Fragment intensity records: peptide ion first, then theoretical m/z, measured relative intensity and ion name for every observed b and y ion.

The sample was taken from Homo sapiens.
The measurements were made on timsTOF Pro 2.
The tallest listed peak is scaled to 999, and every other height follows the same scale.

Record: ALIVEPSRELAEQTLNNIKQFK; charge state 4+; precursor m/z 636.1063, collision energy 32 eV
389.235[702] "y6^2"
422.240[528] "y3"
446.256[999] "y7^2"
502.798[799] "y8^2"
526.324[786] "b5"
550.335[503] "y4"
553.322[567] "y9^2"
617.351[593] "y10^2"
663.419[535] "y5"
681.872[632] "y11^2"
710.408[748] "b7"
717.391[677] "y12^2"
777.462[329] "y6"
838.454[528] "y14^2"
891.505[528] "y7"
916.505[644] "y15^2"
1004.589[799] "y8"
1008.547[670] "y17^2"
1105.636[329] "y9"
1122.603[535] "y19^2"
1124.618[690] "b20^2"

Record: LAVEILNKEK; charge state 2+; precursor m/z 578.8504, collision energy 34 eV
284.197[579] "b3"
404.250[440] "y3"
413.239[230] "b4"
518.293[400] "y4"
526.324[287] "b5"
631.377[748] "y5"
639.408[46] "b6"
744.461[518] "y6"
873.504[999] "y7"
881.545[543] "b8"
972.572[353] "y8"
1010.588[579] "b9"
1043.609[487] "y9"

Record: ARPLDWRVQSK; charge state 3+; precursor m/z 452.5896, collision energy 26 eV
234.145[267] "y2"
277.158[337] "b5^2"
362.203[241] "y3"
402.230[262] "y6^2"
438.282[314] "b4"
448.248[223] "b7^2"
461.272[184] "y4"
497.783[304] "b8^2"
516.285[345] "y8^2"
553.309[539] "b5"
561.812[999] "b9^2"
605.328[288] "b10^2"
617.373[122] "y5"
739.389[195] "b6"
803.452[182] "y6"
918.479[54] "y7"
1031.563[176] "y8"

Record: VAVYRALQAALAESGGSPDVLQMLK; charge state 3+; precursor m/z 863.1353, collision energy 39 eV
486.785[999] "b9^2"
632.380[254] "y5"
773.467[453] "b7"
943.528[381] "y8"
1030.560[210] "y9"
1043.600[204] "b10"
1156.684[331] "b11"
1227.721[315] "b12"
1231.635[155] "y12"

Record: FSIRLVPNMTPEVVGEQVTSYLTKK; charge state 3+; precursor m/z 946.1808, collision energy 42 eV
275.208[434] "y2"
376.255[471] "y3"
489.340[999] "y4"
529.794[842] "b9^2"
580.318[785] "b10^2"
627.340[679] "y11^2"
628.845[993] "b11^2"
676.875[704] "y12^2"
693.366[930] "b12^2"
716.445[741] "b6"
742.900[622] "b13^2"
792.434[434] "b14^2"
820.945[584] "b15^2"
839.457[622] "y15^2"
840.483[521] "y7"
885.466[654] "b16^2"
889.980[597] "y16^2"
927.541[226] "b8"
939.551[333] "y8"
999.030[509] "b18^2"
1058.582[283] "b9"
1067.609[553] "y9"
1159.629[986] "b10"
1196.652[415] "y10"
1253.674[974] "y11"
1301.717[408] "y23^2"
1352.742[327] "y12"
1385.725[232] "b12"
1484.793[346] "b13"
1677.906[628] "y15"

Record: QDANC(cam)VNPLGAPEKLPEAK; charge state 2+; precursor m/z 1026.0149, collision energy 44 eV
429.173[999] "b4"
444.245[552] "y4"
557.329[520] "y5"
589.203[302] "b5"
911.520[812] "y8"
1012.452[989] "b9"
1249.715[125] "y12"
1363.758[520] "y13"

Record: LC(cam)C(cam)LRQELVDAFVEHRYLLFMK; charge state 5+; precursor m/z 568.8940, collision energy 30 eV
425.222[783] "y3"
480.723[791] "b7^2"
554.310[877] "y8^2"
618.832[589] "y9^2"
644.313[740] "b10^2"
651.390[302] "y5"
668.366[359] "y10^2"
777.419[999] "y12^2"
834.932[237] "y13^2"
960.439[848] "b7"

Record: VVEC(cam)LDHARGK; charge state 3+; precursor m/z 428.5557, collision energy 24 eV
360.235[300] "y3"
431.272[287] "y4"
478.740[356] "y8^2"
543.261[999] "y9^2"
568.331[187] "y5"
569.277[279] "b10^2"
592.796[581] "y10^2"
683.358[343] "y6"
796.442[54] "y7"
956.473[206] "y8"
1085.516[303] "y9"

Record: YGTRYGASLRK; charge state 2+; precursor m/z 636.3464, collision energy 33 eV
574.367[387] "y5"
631.389[601] "y6"
769.363[999] "b7"
794.452[530] "y7"
856.395[877] "b8"
969.479[540] "b9"

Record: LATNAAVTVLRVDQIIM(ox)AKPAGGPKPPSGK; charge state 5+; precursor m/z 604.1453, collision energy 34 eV
291.166[436] "y3"
388.219[463] "y4"
412.735[174] "y9^2"
448.253[27] "y10^2"
485.272[999] "y5"
496.780[304] "y11^2"
596.346[292] "y13^2"
613.367[401] "y6"
662.883[289] "b13^2"
710.420[189] "y7"
726.406[339] "y15^2"
726.912[321] "b14^2"
824.462[292] "y9"
992.552[560] "y11"
1032.075[365] "y20^2"
1188.675[248] "y23^2"
1338.720[224] "y14"